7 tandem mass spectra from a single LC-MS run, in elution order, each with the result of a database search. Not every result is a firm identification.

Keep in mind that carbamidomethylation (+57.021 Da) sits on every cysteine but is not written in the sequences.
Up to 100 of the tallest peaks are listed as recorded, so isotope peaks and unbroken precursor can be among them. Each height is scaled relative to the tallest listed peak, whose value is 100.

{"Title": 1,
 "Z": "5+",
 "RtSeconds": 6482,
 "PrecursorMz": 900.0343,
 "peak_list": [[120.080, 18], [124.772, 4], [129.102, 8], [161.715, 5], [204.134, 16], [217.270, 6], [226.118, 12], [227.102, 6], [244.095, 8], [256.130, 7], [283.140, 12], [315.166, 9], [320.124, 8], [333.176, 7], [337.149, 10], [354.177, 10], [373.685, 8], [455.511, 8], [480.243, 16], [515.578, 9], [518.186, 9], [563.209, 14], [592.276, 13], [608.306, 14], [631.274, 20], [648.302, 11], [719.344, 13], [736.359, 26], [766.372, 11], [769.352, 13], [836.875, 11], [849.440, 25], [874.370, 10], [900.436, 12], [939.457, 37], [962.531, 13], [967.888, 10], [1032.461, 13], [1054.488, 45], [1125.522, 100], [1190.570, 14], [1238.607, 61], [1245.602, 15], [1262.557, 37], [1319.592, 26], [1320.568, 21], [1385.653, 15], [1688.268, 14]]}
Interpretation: unidentified

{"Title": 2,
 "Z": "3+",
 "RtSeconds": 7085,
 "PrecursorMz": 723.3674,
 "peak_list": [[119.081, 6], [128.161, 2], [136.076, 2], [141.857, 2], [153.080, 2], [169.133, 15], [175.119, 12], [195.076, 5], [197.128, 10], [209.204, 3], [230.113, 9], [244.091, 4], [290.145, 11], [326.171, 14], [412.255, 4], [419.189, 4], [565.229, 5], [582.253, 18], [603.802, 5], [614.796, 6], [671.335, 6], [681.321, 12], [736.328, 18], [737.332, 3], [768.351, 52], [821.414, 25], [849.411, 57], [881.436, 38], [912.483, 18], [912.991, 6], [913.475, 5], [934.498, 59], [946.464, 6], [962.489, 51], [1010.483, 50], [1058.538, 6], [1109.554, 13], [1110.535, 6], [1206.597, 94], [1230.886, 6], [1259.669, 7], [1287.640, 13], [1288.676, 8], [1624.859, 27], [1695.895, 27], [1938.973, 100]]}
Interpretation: no peptide assigned

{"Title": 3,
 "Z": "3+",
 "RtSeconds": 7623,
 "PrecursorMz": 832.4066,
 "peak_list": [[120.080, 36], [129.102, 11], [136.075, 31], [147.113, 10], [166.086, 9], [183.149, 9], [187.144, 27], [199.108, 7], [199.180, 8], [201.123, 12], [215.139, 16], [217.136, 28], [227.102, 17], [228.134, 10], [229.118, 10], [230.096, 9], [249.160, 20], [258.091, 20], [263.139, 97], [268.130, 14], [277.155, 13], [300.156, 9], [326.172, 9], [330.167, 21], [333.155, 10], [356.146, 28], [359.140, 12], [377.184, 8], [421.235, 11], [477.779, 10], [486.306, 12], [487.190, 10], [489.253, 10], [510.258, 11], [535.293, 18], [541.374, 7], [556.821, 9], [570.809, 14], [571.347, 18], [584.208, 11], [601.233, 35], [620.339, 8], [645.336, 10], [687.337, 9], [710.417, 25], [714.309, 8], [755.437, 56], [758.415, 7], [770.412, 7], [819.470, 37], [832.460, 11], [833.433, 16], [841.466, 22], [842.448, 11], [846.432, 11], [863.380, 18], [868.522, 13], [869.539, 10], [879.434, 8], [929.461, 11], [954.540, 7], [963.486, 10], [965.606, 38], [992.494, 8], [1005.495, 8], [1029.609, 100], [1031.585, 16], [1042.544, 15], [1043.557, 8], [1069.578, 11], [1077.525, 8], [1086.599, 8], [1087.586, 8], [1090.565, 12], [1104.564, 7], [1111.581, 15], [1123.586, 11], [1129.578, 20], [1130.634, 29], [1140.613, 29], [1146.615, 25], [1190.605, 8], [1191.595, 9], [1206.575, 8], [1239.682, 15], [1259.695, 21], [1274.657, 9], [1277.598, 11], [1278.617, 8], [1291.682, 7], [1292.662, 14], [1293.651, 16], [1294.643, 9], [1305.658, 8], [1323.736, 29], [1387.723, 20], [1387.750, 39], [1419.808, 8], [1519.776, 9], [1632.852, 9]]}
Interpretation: TLDIGGDKELSYLNLPEEMNPF
Confidence: 99%
Other candidates: -
Monoisotopic mass: 2494.1938 Da
Cleavage: one end was not made by the enzyme
Fragment matches:
| m/z | ion |
|---|---|
| 120.080 | immonium F |
| 136.075 | immonium Y |
| 166.086 | y1 |
| 187.144 | a2 |
| 215.139 | b2 |
| 228.134 | internal IGG |
| 263.139 | y2 |
| 330.167 | b3 |
| 356.146 | internal PEE |
| 377.184 | y3 |
| 487.190 | internal PEEM |
| 601.233 | internal PEEMN |
| 929.461 | b9 |
| 1042.544 | b10 |
| 1111.581 | b11-H2O |
| 1129.578 | b11 |
| 1292.662 | b12 |
| 1387.723 | b13-H2O |
| 1519.776 | b14 |
| 1632.852 | b15 |

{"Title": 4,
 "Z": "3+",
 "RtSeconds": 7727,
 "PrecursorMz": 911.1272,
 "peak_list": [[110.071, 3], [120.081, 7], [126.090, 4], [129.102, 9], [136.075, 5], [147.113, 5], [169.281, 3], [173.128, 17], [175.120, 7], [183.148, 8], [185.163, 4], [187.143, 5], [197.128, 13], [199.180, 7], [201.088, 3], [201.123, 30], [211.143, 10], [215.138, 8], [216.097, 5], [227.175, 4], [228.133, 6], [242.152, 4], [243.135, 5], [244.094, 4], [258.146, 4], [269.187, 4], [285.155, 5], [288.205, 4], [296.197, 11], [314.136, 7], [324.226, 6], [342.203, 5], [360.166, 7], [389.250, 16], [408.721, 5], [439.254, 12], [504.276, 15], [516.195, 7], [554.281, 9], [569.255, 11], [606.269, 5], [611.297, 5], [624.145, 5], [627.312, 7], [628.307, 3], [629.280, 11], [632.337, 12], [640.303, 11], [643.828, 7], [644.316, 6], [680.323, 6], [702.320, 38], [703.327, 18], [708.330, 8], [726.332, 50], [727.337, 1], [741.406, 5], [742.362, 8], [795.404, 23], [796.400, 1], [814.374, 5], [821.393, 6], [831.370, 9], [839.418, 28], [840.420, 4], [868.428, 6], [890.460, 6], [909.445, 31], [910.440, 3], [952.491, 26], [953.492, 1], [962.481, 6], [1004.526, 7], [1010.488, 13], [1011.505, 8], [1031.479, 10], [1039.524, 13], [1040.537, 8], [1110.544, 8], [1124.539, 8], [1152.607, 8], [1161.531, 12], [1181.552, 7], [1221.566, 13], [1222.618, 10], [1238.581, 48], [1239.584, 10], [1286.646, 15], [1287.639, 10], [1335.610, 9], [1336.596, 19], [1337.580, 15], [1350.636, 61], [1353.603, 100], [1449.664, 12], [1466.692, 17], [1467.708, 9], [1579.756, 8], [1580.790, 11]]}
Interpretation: SLLPLLDDGDILIDGGNTNYQDTIR
Confidence: 90%
Other candidates: -
Monoisotopic mass: 2730.3712 Da
From protein: 6-phosphogluconate dehydrogenase, decarboxylating (gnd, Q931R3)
Cleavage: one end was not made by the enzyme
Fragment matches:
| m/z | ion |
|---|---|
| 136.075 | immonium Y |
| 173.128 | a2 |
| 175.120 | y1 |
| 183.148 | internal LP-CO |
| 187.143 | internal TI-CO |
| 197.128 | internal TI-H2O |
| 199.180 | internal LL-CO |
| 201.123 | b2 |
| 211.143 | internal LP |
| 215.138 | internal TI |
| 216.097 | internal NT |
| 227.175 | internal LL |
| 244.094 | internal QD |
| 288.205 | y2 |
| 296.197 | b3-H2O |
| 324.226 | internal LLP |
| 342.203 | internal LLD |
| 389.250 | y3 |
| 439.254 | internal PLLD |
| 504.276 | y4 |
| 554.281 | internal PLLDD |
| 632.337 | y5 |
| 795.404 | y6 |
| 909.445 | y7 |
| 910.440 | y7 isotope |
| 1010.488 | y8 |
| 1039.524 | b10 |
| 1124.539 | y9 |
| 1152.607 | b11 |
| 1181.552 | y10 |
| 1221.566 | y11-NH3 |
| 1238.581 | y11 |
| 1239.584 | y11 isotope |
| 1335.610 | y12-H2O |
| 1336.596 | y12-NH3 |
| 1353.603 | y12 |
| 1449.664 | y13-NH3 |
| 1466.692 | y13 |
| 1467.708 | y13 isotope |
| 1579.756 | y14 |

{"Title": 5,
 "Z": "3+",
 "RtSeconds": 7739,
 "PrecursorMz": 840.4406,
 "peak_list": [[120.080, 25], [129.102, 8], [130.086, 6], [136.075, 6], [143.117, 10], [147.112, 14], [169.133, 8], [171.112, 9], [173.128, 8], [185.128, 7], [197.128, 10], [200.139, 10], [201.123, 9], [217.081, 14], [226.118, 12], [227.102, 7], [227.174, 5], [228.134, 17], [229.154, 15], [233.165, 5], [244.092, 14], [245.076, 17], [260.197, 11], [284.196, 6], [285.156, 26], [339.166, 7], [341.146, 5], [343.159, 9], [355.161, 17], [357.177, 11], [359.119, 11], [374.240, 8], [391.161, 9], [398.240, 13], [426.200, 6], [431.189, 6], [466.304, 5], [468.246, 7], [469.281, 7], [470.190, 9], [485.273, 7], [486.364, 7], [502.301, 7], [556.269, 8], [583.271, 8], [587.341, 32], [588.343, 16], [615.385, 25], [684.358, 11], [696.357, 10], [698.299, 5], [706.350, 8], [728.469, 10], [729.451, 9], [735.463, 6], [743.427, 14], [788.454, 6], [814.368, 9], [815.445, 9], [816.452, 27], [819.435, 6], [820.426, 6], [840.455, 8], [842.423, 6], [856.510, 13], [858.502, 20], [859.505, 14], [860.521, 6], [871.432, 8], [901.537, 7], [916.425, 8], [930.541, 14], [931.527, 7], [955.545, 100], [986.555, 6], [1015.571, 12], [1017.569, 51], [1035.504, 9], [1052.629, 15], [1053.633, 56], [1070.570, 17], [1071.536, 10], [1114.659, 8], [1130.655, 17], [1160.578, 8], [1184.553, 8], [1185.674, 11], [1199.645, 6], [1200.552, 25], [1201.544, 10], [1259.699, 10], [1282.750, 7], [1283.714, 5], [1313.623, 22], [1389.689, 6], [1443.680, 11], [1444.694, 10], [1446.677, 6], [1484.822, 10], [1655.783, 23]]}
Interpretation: VDIEGK[Acetyl]SYTPQEISAMILQNLK
Confidence: 80%
Other candidates: [Acetyl]-VDIEGKSYTPQEISAMILQNLK (10%)
From protein: Chaperone protein DnaK (dnaK, P45554)
Fragment matches, assuming the first:
| m/z | ion |
|---|---|
| 129.102 | y1-H2O |
| 130.086 | y1-NH3 |
| 136.075 | immonium Y |
| 143.117 | immonium K(ac) |
| 147.112 | y1 |
| 260.197 | y2 |
| 374.240 | y3 |
| 485.273 | y4-NH3 |
| 502.301 | y4 |
| 615.385 | y5 |
| 684.358 | b6 |
| 728.469 | y6 |
| 916.425 | b8-H2O |
| 930.541 | y8 |
| 1017.569 | y9 |
| 1035.504 | b9 |
| 1130.655 | y10 |
| 1259.699 | y11 |
| 1484.822 | y13 |

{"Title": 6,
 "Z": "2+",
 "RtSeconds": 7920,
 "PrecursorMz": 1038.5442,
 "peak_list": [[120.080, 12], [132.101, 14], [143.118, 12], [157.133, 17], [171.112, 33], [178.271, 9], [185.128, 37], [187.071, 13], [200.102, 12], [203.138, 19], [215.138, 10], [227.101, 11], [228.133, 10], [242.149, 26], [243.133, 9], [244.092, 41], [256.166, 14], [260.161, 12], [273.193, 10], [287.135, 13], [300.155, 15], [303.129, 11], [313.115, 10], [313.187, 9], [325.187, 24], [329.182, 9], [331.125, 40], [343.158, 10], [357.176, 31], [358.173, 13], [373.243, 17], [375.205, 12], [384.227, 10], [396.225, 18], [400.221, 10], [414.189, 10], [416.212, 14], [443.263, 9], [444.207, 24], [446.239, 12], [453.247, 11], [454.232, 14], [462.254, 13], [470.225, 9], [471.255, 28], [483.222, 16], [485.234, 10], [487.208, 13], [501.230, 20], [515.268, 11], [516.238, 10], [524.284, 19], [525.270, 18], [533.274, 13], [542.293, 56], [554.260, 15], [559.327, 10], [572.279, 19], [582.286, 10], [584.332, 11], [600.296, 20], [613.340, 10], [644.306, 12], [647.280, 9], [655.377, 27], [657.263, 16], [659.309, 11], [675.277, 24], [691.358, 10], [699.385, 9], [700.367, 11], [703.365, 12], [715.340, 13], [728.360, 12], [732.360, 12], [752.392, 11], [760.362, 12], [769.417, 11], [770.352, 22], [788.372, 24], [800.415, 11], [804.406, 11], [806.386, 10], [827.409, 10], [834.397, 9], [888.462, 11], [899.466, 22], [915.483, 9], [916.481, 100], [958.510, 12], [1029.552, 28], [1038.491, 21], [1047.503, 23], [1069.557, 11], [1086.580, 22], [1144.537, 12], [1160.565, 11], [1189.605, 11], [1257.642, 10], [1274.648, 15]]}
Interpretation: ALAQSAINFIGMGVSGGEIGAL
Confidence: 99%
Other candidates: -
Monoisotopic mass: 2075.0721 Da
From protein: 6-phosphogluconate dehydrogenase, decarboxylating (gnd, Q931R3)
Cleavage: one end was not made by the enzyme
Fragment matches:
| m/z | ion |
|---|---|
| 120.080 | immonium F |
| 132.101 | y1 |
| 157.133 | a2 |
| 185.128 | b2 |
| 203.138 | y2 |
| 242.149 | y3-H2O |
| 244.092 | internal GGE |
| 256.166 | b3 |
| 260.161 | y3 |
| 287.135 | internal AQS |
| 300.155 | internal GEI |
| 313.187 | internal LAQ |
| 331.125 | internal SGGE |
| 357.176 | internal GGEI |
| 358.173 | internal AQSA |
| 373.243 | y4 |
| 384.227 | b4 |
| 400.221 | internal LAQS |
| 443.263 | a5 |
| 446.239 | internal AINF |
| 453.247 | b5-H2O |
| 454.232 | b5-NH3 |
| 471.255 | b5 |
| 524.284 | b6-H2O |
| 525.270 | b6-NH3 |
| 542.293 | b6 |
| 655.377 | b7 |
| 703.365 | y8 |
| 752.392 | b8-NH3 |
| 769.417 | b8 |
| 899.466 | b9-NH3 |
| 916.481 | b9 |
| 1029.552 | b10 |
| 1047.503 | y12 |
| 1069.557 | b11-NH3 |
| 1086.580 | b11 |
| 1257.642 | b13-NH3 |
| 1274.648 | b13 |

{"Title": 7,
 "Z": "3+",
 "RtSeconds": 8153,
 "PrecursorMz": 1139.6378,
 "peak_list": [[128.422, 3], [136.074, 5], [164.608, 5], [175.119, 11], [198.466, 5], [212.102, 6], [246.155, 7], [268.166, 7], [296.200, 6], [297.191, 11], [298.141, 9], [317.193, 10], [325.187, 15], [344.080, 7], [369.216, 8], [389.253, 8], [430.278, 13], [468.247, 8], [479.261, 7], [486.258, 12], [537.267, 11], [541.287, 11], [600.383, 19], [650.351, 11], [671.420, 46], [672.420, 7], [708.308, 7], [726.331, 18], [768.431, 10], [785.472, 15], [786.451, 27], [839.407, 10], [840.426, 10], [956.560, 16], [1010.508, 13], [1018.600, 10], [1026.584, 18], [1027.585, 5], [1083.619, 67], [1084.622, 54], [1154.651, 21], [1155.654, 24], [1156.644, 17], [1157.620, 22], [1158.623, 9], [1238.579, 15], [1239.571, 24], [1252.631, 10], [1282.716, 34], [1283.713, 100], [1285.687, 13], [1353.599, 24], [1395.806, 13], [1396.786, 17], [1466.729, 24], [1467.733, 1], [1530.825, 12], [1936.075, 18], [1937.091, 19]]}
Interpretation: GLDSLLSIVQMPGGIPVATTAIGAAGAK[Acetyl]NAGILAAR
Confidence: 20%
Other candidates: GIDSLLSIVQMPGGIPVATTAIGAAGAK[Acetyl]NAGILAAR (20%); something unlisted (60%)
Fragment matches, assuming the first:
| m/z | ion |
|---|---|
| 175.119 | y1 |
| 212.102 | internal PGG |
| 246.155 | y2 |
| 268.166 | internal GIP |
| 317.193 | y3 |
| 325.187 | internal PGGI |
| 369.216 | internal PVAT |
| 430.278 | y4 |
| 468.247 | b5-H2O |
| 486.258 | b5 |
| 600.383 | y6 |
| 671.420 | y7 |
| 672.420 | y7 isotope |
| 768.431 | y8-NH3 |
| 785.472 | y8 |
| 1026.584 | b10 |
| 1027.585 | b10 isotope |
| 1083.619 | y11 |
| 1084.622 | y11 isotope |
| 1154.651 | y12 |
| 1155.654 | y12 isotope |
| 1157.620 | b11 |
| 1158.623 | b11 isotope |
| 1282.716 | y14 |
| 1395.806 | y15 |
| 1936.075 | y21 |
| 1937.091 | y21 isotope |

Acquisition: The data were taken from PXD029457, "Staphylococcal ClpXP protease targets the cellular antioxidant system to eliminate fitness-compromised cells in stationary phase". Origin (species): Staphylococcus aureus. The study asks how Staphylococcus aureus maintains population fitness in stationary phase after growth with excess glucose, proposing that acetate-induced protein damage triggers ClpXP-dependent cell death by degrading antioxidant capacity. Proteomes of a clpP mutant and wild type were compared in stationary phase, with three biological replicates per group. Proteolysis was carried out with trypsin. The instrument used was Orbitrap Fusion Lumos.